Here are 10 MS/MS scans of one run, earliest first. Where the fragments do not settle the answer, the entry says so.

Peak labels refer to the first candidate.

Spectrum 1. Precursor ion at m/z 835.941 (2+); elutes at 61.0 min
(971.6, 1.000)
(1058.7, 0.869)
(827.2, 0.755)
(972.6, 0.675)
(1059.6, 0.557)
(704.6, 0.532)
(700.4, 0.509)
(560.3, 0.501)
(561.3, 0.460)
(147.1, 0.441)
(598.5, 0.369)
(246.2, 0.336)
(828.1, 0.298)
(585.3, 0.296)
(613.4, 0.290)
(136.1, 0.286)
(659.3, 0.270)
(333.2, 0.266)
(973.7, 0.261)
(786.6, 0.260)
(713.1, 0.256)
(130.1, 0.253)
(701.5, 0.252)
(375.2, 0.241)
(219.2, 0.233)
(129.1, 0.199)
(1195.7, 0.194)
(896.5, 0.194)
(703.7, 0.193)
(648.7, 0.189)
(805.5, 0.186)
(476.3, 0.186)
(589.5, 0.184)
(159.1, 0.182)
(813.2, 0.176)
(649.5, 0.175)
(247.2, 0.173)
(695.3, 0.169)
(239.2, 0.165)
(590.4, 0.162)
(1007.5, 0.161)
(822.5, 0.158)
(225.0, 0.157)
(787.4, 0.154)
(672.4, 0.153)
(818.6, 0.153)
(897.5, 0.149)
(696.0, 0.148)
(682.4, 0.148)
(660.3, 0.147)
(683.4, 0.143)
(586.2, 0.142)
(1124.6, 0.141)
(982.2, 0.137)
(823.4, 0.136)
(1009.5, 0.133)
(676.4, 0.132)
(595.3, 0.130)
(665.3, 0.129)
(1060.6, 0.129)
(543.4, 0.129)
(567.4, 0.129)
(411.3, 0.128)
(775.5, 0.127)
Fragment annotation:
  129.1 y_1-H2O
  130.1 y_1-NH3
  147.1 y_1
  219.2 a_2
  246.2 y_2
  333.2 y_3
  375.2 b_3
  476.3 b_4
  543.4 y_5-H2O
  585.3 a_5
  595.3 b_5-H2O
  598.5 y_11++
  613.4 b_5
  659.3 y_6-NH3
  660.3 y_6-NH3 isotope
  672.4 a_6
  676.4 y_6
  682.4 b_6-H2O
  700.4 b_6
  701.5 b_6 isotope
  713.1 y_13++
  775.5 y_7
  786.6 y_14++
  827.2 prec-H2O++
  896.5 b_8
  971.6 y_9
  972.6 y_9 isotope
  1058.7 y_10
  1059.6 y_10 isotope
  1195.7 y_11
Best hit: VFQTHSPVVDS(+27.99)ISVK [80%]; alternatively VFQTHSPVVDSIS(+27.99)VK [5%]
Too few site-determining ions to place the modification firmly.

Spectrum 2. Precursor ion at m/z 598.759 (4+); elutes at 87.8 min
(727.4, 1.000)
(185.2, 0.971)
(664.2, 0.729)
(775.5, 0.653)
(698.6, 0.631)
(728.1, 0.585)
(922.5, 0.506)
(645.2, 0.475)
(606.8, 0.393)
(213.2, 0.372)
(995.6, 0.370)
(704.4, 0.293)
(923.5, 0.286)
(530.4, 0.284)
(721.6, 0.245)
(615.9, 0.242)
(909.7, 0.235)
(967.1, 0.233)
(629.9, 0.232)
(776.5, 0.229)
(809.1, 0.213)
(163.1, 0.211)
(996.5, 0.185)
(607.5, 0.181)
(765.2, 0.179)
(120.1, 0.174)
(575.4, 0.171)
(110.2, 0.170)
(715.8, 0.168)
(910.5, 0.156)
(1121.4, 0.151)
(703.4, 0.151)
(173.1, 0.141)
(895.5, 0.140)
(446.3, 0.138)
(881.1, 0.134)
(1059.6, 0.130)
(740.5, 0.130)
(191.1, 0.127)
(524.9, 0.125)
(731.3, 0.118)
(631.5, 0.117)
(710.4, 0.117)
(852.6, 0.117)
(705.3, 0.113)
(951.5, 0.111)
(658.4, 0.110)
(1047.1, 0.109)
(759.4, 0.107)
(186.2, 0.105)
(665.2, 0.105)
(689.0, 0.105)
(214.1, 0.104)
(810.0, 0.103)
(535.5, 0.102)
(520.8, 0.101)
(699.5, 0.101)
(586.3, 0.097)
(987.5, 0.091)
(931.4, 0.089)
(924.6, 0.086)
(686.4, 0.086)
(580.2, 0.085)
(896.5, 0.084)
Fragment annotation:
  110.2 imm. H
  120.1 imm. F
  185.2 a_2
  213.2 b_2
  446.3 y_4
  530.4 y_9++
  575.4 y_5
  606.8 y_17+++ or b_18+++
  631.5 y_11++
  645.2 y_18+++
  664.2 y_19+++
  686.4 y_6-H2O
  689.0 y_12++
  698.6 y_20+++
  704.4 y_6
  705.3 y_6 isotope
  740.5 y_13++
  775.5 y_7
  776.5 y_7 isotope
  809.1 y_14++
  852.6 y_15++
  881.1 y_16++
  895.5 b_10-H2O
  896.5 b_10-H2O isotope
  909.7 y_17++ or b_18++
  922.5 y_8
  923.5 y_8 isotope
  967.1 y_18++
  995.6 y_19++
  1047.1 y_20++
  1059.6 y_9
Best hit: VLSCGN[+0.9840]GGSHCDAMHFAEELTGR [80%]

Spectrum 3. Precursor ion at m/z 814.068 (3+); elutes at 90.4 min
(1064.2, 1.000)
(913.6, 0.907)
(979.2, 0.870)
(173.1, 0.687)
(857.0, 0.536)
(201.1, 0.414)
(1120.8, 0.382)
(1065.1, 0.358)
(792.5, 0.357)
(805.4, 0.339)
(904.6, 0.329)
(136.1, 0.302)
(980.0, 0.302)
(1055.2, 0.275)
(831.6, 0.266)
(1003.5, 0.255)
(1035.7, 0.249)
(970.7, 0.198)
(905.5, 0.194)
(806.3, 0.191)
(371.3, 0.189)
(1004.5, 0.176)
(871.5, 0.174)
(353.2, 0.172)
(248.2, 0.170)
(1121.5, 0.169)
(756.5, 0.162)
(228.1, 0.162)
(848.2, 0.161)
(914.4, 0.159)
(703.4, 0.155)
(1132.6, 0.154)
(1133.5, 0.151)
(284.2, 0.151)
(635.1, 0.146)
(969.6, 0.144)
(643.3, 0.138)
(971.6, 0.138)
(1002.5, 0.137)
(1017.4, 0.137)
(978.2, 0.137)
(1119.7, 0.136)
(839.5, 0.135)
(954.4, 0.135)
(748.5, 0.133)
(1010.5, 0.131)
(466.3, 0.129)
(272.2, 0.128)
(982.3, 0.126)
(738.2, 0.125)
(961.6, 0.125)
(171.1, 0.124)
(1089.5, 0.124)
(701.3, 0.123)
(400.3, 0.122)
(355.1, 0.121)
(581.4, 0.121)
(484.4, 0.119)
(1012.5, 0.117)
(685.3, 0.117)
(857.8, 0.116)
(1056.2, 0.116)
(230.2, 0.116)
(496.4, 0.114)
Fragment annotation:
  173.1 a_2
  201.1 b_2
  272.2 y_2
  353.2 b_4-H2O
  371.3 b_4
  400.3 y_3
  466.3 b_5-H2O
  484.4 b_5
  703.4 y_6
  792.5 y_14++
  805.4 b_15++
  831.6 y_7
  839.5 b_8-H2O
  857.0 y_15++
  913.6 y_16++
  979.2 y_17++
  1003.5 y_9
  1004.5 y_9 isotope
  1035.7 y_18++
  1064.2 y_19++
  1120.8 y_20++
  1132.6 y_10
Best hit: SIIGLMIESNIHEGN(+0.98)QSSEQPR [80%]; alternatively SIIGLMIESN(+0.98)IHEGNQSSEQPR [10%]
Too few site-determining ions to place the modification firmly.

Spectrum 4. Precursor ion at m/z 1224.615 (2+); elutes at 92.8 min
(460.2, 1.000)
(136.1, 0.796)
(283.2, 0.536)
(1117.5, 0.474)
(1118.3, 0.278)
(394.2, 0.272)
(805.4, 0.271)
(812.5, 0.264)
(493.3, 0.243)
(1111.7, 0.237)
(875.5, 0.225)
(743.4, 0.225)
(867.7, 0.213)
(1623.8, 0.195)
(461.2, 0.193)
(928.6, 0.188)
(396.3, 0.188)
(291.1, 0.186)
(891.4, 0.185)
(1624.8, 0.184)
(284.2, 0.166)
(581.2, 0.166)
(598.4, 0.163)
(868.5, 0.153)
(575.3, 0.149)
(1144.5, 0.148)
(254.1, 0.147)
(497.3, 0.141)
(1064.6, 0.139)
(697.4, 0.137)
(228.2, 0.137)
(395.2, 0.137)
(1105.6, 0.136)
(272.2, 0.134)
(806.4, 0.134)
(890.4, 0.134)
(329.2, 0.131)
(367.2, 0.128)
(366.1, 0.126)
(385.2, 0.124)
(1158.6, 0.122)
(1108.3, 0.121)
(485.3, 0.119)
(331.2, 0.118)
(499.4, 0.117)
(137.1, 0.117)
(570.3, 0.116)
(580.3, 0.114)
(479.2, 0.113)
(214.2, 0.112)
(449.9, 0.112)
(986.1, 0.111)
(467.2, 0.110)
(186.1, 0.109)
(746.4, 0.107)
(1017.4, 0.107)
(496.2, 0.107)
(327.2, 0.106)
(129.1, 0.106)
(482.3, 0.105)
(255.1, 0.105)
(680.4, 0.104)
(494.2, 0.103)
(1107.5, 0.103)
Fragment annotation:
  254.1 b_3-H2O
  272.2 b_3
  367.2 b_4-H2O
  385.2 b_4 or y_3-H2O
  460.2 y_4
  461.2 y_4 isotope
  482.3 b_5-NH3
  499.4 b_5
  575.3 y_5
  598.4 b_6
  680.4 b_7-NH3
  697.4 b_7
  743.4 y_7
  812.5 y_16++
  928.6 y_9
  1144.5 y_11
  1623.8 y_16
  1624.8 y_16 isotope
Best hit: GITINVVQPGPIDTDANPAN(+0.98)GPMR [85%]

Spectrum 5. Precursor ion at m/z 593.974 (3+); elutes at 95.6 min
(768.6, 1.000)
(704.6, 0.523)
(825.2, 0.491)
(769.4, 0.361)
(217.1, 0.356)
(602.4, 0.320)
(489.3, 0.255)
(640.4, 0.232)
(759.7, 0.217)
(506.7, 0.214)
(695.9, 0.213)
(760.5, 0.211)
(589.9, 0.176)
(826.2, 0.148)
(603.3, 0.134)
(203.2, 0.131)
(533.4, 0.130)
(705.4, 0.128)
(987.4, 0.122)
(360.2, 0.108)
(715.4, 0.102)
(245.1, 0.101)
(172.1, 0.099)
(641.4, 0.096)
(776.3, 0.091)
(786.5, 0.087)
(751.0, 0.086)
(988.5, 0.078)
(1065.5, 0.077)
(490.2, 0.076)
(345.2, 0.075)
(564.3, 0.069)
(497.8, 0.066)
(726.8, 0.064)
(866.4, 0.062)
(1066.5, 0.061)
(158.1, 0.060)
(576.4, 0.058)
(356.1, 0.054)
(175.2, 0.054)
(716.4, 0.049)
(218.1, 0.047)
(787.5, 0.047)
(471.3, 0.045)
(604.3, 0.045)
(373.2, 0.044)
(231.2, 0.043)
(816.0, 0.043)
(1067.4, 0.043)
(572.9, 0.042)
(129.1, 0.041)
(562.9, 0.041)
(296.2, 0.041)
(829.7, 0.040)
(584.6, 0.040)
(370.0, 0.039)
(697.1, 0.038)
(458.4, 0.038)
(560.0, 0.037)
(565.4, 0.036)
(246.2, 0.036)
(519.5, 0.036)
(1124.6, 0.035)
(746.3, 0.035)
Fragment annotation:
  158.1 y_1-NH3
  175.2 y_1
  217.1 a_2
  245.1 b_2
  345.2 a_3
  360.2 y_3
  373.2 b_3
  471.3 y_4-H2O
  489.3 y_4
  490.2 y_4 isotope
  497.8 b_8++
  533.4 y_9++ or b_9++
  589.9 y_10++ or b_10++
  602.4 y_5 or b_5
  640.4 y_11++
  704.6 y_12++
  715.4 y_6 or b_6
  768.6 y_13++
  786.5 y_7
  787.5 y_7 isotope
  816.0 y_14-H2O++
  825.2 y_14++
  866.4 b_7
Best hit: MLQQTIEQALLEQGR with a sodium ion in place of a proton (+21.982 Da) (unlocalised) [90%]

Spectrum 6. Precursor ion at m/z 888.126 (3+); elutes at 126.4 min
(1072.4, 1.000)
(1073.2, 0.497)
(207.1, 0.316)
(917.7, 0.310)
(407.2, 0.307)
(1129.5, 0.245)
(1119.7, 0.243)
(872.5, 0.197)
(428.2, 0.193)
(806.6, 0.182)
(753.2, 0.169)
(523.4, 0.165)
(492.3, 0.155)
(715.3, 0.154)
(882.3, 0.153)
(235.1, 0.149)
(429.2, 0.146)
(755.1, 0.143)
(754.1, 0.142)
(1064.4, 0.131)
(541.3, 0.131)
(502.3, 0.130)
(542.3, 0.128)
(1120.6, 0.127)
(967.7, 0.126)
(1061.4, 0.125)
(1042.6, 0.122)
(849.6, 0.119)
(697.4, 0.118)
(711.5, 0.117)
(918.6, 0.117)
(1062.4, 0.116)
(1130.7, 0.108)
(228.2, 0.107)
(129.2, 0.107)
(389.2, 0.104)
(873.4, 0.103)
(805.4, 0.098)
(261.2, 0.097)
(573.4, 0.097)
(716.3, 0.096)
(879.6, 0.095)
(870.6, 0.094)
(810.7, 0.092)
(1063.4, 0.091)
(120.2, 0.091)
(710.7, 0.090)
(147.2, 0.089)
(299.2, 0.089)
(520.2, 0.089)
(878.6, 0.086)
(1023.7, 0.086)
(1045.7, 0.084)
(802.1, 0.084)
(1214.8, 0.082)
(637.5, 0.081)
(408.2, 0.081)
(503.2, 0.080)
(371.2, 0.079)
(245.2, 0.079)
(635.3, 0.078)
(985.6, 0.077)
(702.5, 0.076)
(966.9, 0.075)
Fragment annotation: no assignments
Best hit: unassigned

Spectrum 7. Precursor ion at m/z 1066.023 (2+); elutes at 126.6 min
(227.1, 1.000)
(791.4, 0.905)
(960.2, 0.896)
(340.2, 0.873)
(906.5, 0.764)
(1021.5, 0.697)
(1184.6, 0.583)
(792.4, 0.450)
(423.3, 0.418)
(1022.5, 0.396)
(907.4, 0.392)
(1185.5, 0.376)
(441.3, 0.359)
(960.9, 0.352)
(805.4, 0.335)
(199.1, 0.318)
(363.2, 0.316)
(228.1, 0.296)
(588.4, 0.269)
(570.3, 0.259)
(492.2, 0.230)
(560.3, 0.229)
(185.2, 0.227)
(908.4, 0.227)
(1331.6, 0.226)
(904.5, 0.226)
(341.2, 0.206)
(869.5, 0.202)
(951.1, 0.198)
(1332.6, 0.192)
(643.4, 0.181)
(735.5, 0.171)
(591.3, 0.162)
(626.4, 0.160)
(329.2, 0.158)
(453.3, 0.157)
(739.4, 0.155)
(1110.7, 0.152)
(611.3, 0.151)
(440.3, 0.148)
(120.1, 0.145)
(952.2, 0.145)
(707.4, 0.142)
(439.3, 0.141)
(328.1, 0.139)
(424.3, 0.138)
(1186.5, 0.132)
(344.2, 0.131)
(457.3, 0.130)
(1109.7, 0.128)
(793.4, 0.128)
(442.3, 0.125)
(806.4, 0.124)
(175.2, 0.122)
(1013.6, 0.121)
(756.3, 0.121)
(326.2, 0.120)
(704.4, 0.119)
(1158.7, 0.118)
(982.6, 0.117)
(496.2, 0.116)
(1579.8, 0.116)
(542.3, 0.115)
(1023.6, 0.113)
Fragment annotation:
  120.1 imm. F
  175.2 y_1
  185.2 a_2
  363.2 y_3
  439.3 b_4
  492.2 y_4
  591.3 y_5
  704.4 y_6
  791.4 y_7
  792.4 y_7 isotope
  906.5 y_8
  907.4 y_8 isotope
  951.1 y_16-H2O++
  960.2 y_16++
  1021.5 y_9
  1022.5 y_9 isotope
  1110.7 b_9
  1184.6 y_10
  1185.5 y_10 isotope
  1331.6 y_11
  1332.6 y_11 isotope
  1579.8 y_13
Best hit: IVPELTFFYDN(+0.98)SLVEGMR [98%]

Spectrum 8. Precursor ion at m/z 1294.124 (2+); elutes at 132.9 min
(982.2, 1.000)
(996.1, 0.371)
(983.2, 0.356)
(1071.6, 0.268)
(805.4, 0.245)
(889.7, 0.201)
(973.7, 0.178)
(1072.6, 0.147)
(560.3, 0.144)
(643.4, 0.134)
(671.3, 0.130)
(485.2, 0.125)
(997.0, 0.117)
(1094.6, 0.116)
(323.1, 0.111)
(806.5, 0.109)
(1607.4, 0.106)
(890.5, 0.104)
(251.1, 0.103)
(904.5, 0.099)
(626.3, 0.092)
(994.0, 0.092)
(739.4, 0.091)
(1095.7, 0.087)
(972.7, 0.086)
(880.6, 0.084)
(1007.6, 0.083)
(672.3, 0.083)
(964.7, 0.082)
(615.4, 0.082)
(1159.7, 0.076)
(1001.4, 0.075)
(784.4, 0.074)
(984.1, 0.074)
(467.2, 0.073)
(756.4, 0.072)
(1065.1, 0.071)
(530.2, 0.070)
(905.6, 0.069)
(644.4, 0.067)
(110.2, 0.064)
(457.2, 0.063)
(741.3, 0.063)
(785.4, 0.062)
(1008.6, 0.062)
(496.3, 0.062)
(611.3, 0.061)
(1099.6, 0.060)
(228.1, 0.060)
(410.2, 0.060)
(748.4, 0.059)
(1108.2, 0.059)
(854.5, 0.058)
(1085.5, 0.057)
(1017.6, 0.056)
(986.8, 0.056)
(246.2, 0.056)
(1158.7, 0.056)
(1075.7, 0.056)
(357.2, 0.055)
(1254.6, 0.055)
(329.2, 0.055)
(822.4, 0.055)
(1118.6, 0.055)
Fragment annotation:
  110.2 imm. H
  251.1 b_2
  615.4 y_5
  626.3 b_5
  741.3 b_6
  756.4 y_13-H2O++
  854.5 b_7
  972.7 y_17-H2O++
  1001.4 b_8
  1071.6 y_9
  1072.6 y_9 isotope
  1159.7 a_10
Best hit: LHN(+0.98)MEDLFGEVMVPTEEVVEIR [35%]

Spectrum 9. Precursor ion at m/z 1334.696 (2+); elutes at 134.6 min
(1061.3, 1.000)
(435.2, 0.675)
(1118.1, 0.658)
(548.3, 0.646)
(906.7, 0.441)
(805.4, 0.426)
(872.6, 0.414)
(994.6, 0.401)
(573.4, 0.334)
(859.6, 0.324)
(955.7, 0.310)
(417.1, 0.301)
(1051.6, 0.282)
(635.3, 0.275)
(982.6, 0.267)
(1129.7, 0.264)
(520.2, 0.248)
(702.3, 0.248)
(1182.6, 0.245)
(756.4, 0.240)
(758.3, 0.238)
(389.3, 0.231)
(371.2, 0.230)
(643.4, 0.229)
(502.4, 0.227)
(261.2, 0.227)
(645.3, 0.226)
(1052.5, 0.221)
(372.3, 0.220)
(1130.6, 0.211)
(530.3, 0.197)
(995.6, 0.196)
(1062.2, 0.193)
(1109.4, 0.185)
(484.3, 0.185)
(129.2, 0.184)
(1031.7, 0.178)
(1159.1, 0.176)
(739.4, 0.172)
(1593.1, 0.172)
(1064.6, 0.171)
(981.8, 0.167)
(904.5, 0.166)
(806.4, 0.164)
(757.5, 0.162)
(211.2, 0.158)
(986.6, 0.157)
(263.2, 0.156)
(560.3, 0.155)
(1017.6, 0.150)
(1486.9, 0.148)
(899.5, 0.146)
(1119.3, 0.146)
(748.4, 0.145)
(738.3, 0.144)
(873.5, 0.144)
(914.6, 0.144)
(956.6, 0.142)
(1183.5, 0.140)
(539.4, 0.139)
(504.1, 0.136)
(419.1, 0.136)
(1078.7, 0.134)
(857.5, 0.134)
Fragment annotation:
  129.2 y_1-H2O
  261.2 y_2
  263.2 b_2
  371.2 y_3-H2O
  389.3 y_3
  417.1 b_4-H2O
  435.2 b_4
  484.3 y_4-H2O
  502.4 y_4
  520.2 a_5
  530.3 b_5-H2O
  548.3 b_5
  573.4 y_5
  645.3 b_6
  702.3 y_6
  758.3 b_7
  857.5 b_8
  872.6 y_8
  873.5 y_8 isotope
  906.7 y_17++
  994.6 b_9
  995.6 b_9 isotope
  1051.6 b_10
  1052.5 b_10 isotope
  1061.3 y_20++
  1118.1 y_21++
  1129.7 y_11
  1130.6 y_11 isotope
  1182.6 b_11
  1183.5 b_11 isotope
  1486.9 y_14
Best hit: (+27.99)-SFGDIPLVHGMPFISGIGIEALQNK [65%]; alternatively S(+27.99)FGDIPLVHGMPFISGIGIEALQNK [20%]
Too few site-determining ions to place the modification firmly.

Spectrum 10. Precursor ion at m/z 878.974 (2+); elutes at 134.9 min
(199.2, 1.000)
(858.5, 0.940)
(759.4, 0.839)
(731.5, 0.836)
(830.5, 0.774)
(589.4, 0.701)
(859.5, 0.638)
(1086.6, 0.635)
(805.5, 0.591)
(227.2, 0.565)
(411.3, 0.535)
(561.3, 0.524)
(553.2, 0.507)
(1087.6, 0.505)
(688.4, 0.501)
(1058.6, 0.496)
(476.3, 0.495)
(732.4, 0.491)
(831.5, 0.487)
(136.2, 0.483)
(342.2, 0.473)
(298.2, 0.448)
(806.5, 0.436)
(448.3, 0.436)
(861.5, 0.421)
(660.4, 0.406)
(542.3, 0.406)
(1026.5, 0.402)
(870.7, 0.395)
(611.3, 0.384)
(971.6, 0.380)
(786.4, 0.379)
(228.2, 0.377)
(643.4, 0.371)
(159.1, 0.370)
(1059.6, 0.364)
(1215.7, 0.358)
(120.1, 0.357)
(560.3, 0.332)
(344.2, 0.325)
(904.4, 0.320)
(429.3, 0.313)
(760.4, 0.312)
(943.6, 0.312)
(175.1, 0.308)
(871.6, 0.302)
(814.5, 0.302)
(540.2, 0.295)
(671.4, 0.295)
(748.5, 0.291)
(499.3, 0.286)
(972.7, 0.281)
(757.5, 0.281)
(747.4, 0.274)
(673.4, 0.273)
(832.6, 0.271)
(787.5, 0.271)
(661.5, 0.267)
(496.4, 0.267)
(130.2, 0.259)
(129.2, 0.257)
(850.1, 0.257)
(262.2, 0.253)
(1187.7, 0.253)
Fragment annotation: no assignments
Best hit: no reliable match

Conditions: Digestion of the proteins employed trypsin. Instrument used: Orbitrap Fusion. Fragmentation used: HCD. Fragment m/z values are accurate only to about 0.5.